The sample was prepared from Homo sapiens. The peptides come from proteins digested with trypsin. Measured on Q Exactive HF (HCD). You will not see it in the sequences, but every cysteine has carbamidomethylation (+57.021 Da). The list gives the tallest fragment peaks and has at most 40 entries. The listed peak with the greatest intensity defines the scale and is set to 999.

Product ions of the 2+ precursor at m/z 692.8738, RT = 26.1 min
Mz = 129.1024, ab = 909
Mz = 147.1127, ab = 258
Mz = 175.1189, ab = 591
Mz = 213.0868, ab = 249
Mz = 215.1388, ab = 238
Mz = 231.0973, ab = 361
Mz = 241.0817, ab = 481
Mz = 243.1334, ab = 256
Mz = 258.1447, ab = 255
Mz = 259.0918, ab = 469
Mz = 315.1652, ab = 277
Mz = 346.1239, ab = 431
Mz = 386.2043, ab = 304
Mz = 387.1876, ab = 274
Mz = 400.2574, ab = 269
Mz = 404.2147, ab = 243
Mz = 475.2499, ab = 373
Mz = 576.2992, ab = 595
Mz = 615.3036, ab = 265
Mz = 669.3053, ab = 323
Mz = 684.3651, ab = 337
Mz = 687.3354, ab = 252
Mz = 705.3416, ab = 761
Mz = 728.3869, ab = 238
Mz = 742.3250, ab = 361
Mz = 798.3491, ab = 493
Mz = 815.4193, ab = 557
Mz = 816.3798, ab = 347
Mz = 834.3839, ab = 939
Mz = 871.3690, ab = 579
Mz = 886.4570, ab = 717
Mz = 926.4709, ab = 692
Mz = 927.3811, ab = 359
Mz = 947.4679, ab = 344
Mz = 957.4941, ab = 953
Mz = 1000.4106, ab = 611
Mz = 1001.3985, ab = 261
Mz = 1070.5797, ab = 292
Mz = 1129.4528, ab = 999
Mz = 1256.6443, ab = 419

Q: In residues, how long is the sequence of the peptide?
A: The peptide is 13 residues long.

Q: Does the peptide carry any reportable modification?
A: No, none.

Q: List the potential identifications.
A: KGEIAASIATHMR
P(correct): 0.99
Alternative assignments: none

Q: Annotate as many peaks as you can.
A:
957.4941,y(9)
886.4570,y(8)
175.1189,y(1)
815.4193,y(7)
1256.6443,y(12)
684.3651,p-NH3^2
1070.5797,y(10)
315.1652,b(3)
615.3036,y(5)
728.3869,y(6)

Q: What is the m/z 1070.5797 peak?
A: The annotation at m/z 1070.5797 is y(10), which stands for the last 10 residues (IAASIATHMR), charge 1+.

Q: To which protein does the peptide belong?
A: Protein SCO1 homolog, mitochondrial (SCO1, O75880), residues 283 to 295.